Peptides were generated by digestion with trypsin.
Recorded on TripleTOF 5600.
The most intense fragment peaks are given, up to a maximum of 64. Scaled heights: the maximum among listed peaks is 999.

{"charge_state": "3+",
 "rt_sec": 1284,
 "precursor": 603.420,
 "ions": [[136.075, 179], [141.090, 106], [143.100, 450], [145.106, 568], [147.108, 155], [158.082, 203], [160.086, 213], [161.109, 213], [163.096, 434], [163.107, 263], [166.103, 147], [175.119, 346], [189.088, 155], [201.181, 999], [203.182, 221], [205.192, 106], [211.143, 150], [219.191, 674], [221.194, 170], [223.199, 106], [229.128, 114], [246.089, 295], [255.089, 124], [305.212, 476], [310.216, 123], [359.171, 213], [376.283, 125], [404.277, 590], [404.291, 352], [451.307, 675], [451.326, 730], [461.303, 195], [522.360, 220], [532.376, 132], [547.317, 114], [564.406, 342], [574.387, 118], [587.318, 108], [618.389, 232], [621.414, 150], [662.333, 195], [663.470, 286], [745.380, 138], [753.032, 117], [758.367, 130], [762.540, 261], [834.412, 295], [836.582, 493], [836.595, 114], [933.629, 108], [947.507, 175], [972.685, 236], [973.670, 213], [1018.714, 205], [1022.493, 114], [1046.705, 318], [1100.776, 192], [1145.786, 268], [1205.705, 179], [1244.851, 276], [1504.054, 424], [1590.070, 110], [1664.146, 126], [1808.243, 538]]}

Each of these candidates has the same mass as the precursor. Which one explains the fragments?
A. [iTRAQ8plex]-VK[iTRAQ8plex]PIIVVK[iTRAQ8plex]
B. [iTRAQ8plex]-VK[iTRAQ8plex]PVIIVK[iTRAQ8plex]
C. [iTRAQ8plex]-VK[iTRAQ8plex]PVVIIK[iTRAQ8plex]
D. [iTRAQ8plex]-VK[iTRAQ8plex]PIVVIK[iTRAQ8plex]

D, that is, [iTRAQ8plex]-VK[iTRAQ8plex]PIVVIK[iTRAQ8plex]. Tally of matched b and y ions: 7 for A, 7 for B, 7 for C and 11 for D.

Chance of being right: 99%
Peaks accounted for: 451.326 y1, 564.406 y2, 663.470 y3, 762.540 y4, 972.685 y6, 404.277 b1, 836.582 b2, 933.629 b3, 1046.705 b4, 1145.786 b5, 1244.851 b6, 376.283 a1, 1808.243 p, 305.212 intact tag